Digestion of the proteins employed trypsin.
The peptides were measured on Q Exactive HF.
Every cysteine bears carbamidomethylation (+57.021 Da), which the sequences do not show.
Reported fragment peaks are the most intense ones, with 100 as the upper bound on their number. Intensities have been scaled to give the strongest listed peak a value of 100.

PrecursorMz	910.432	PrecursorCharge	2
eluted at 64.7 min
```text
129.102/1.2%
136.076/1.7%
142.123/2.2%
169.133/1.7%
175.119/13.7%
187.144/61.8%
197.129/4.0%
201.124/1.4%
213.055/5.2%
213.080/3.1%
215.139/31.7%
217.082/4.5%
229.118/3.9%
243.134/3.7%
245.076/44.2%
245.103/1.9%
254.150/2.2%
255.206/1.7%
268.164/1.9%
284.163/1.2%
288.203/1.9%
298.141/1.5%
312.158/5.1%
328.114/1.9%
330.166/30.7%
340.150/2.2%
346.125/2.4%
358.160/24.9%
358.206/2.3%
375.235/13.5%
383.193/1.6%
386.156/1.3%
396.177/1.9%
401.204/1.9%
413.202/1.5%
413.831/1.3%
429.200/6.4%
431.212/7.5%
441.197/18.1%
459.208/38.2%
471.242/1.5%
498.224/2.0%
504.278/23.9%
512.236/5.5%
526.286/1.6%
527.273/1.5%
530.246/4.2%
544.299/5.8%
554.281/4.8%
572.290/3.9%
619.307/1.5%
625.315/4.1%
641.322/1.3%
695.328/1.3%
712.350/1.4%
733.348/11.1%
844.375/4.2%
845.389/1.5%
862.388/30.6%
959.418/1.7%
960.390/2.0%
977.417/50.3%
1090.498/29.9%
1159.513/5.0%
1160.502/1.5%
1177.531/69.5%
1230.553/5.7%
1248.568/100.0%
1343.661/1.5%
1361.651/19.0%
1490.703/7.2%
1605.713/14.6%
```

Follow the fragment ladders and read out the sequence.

Since the precursor at m/z 910.432 has charge 2+, its neutral mass is 1818.849 Da.

The y series is read from the C-terminus and starts from water plus a proton (19.018):
y1 175.119: +156.101 = R
y2 288.203: +113.084 = L/I
y3 375.235: +87.032 = S
y4 504.278: +129.043 = E
y5 619.307: +115.029 = D
y6 733.348: +114.041 = N
y7 862.388: +129.040 = E
y8 977.417: +115.029 = D
y9 1090.498: +113.081 = L/I
y10 1177.531: +87.033 = S
y11 1248.568: +71.037 = A
y12 1361.651: +113.083 = L/I
y13 1490.703: +129.052 = E
y14 1605.713: +115.010 = D
From the last y ion to the whole peptide (MH+): 214.14 = possibly L/I + T (order not shown)

b ladder from the N-terminus, baseline proton = 1.007:
b2 215.139: +214.132 = possibly L/I + T (order not shown)
b3 330.166: +115.027 = D
b4 459.208: +129.042 = E
b5 572.290: +113.082 = L/I

Sequence with mass gaps: [214.132]DELASLDENDESLR. Each L may be isoleucine.

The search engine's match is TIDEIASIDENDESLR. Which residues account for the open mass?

214.132 = TI (calculated 214.132)
The peptide's calculated mass is 1818.848 Da.

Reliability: firm
Peak assignments: 175.119 y1+; 288.203 y2+; 375.235 y3+; 504.278 y4+; 619.307 y5+; 733.348 y6+; 862.388 y7+; 977.417 y8+; 1090.498 y9+; 1177.531 y10+; 1248.568 y11+; 1361.651 y12+; 1490.703 y13+; 1605.713 y14+; 215.139 b2+; 330.166 b3+; 459.208 b4+; 572.290 b5+; 358.206 y3-NH3+; 844.375 y7-H2O+; 960.390 y8-NH3+; 1159.513 y10-H2O+; 1160.502 y10-NH3+; 1230.553 y11-H2O+; 197.129 b2-H2O+; 312.158 b3-H2O+; 441.197 b4-H2O+; 554.281 b5-H2O+; 625.315 b6-H2O+; 712.350 b7-H2O+; 187.144 a2+; 431.212 a4+; 544.299 a5+; 201.124 internal-SI; 217.082 internal-ES; 229.118 internal-ID; 243.134 internal-EI; 245.076 internal-DE; 340.150 internal-IDE-H2O; 358.160 internal-IDE; 401.204 internal-EIAS; 429.200 internal-DEIA; 471.242 internal-IDEI